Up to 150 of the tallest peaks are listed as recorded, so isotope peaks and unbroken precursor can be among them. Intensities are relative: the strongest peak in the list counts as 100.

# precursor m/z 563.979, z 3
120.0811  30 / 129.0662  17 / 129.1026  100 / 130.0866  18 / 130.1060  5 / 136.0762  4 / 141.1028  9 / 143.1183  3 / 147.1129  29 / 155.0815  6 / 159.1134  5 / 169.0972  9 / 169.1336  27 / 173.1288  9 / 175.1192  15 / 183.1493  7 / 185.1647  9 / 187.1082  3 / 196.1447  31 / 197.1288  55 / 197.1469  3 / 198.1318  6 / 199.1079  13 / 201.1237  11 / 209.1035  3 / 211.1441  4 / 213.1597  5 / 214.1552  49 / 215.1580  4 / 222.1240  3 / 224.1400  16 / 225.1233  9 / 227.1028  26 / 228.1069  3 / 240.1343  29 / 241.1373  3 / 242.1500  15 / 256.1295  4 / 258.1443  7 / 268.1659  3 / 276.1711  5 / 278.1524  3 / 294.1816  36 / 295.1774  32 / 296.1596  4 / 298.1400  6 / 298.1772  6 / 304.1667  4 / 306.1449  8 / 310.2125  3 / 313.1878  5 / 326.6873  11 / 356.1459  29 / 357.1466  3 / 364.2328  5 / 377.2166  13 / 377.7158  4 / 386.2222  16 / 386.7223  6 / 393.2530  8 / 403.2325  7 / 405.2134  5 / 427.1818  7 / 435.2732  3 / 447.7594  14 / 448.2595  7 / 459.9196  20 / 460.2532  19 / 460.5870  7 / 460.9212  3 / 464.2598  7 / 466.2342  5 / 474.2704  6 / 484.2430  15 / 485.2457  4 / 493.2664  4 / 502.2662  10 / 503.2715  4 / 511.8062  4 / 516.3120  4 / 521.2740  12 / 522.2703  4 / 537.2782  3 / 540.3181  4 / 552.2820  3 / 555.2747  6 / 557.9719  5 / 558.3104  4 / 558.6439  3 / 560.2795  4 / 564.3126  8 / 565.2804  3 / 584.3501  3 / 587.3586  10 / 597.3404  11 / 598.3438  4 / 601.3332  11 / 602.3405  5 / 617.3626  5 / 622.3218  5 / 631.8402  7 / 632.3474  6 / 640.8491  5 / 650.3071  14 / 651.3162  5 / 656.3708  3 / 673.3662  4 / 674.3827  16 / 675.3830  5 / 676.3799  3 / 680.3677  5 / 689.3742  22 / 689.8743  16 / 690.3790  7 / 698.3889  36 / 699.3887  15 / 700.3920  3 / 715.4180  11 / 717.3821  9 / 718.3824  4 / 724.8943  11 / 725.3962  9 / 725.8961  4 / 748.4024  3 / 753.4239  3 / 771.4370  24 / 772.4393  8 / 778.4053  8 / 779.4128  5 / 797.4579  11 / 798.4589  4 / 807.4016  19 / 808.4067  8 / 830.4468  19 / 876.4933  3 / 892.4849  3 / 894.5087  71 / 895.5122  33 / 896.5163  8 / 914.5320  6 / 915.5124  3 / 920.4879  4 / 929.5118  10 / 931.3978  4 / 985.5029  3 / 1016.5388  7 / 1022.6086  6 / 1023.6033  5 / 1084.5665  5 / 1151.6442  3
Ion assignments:
147.11: y1
294.18: y2
393.25: y3
197.13: y3^2
540.32: y4
597.34: y5
698.39: y6
797.46: y7
894.51: y8
447.76: y8^2
1022.61: y9
511.81: y9^2
1151.64: y10
640.85: y11^2
689.37: y12^2
459.92: y12^3
724.89: y13^2
242.15: b2
313.19: b3
129.10: y1-H2O
130.09: y1-NH3
276.17: y2-H2O
876.49: y8-H2O
631.84: y11-H2O^2
224.14: b2-H2O
225.12: b2-NH3
295.18: b3-H2O
296.16: b3-NH3
521.27: b5-H2O
778.41: b7-H2O
214.16: a2
557.97: p-H2O^3
141.10: int AP-CO
169.10: int AP
173.13: int VT-CO
199.11: int PE-CO
201.12: int VT
227.10: int PE
240.13: int EK-H2O
258.14: int EK
298.14: int APE
298.18: int PVT
304.17: int GFV
306.14: int TGF
356.15: int PEE
405.21: int VTGF
427.18: int APEE
484.24: int PEEK
502.27: int PVTGF
601.33: int PVTGFV
120.08: F immonium
130.11: y1-H2O+i
215.16: a2+i
228.11: int PE+i
241.14: int EK-H2O+i
357.15: int PEE+i
448.26: y8^2+i
460.25: y12^3+i
460.59: y12^3+2i
460.92: y12^3+3i
485.25: int PEEK+i
503.27: int PVTGF+i
558.31: p-H2O^3+i
558.64: p-H2O^3+2i
598.34: y5+i
602.34: int PVTGFV+i
632.35: y11-H2O^2+i
689.87: y12^2+i
690.38: y12^2+2i
699.39: y6+i
700.39: y6+2i
725.40: y13^2+i
725.90: y13^2+2i
779.41: b7-H2O+i
798.46: y7+i
895.51: y8+i
896.52: y8+2i
1023.60: y9+i
Sequence: QIAPEEKPVTGFVFK
Reliability: 0.99
Modifications: none | Explained intensity: 67% | Bond coverage: 13 of 14 | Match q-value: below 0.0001 | From protein: Peptide chain release factor 3 (prfC, A1B0I9) | Residues: 289-303 | Taxon: Paracoccus denitrificans | Precursor neutral mass: 1688.915 Da | Order not fixed by the main ion series: Q1-I2

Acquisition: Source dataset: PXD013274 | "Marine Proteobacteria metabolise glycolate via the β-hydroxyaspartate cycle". The biological source of the sample is Paracoccus denitrificans PD1222. The enzyme used for digestion was trypsin. Data were collected on Q Exactive.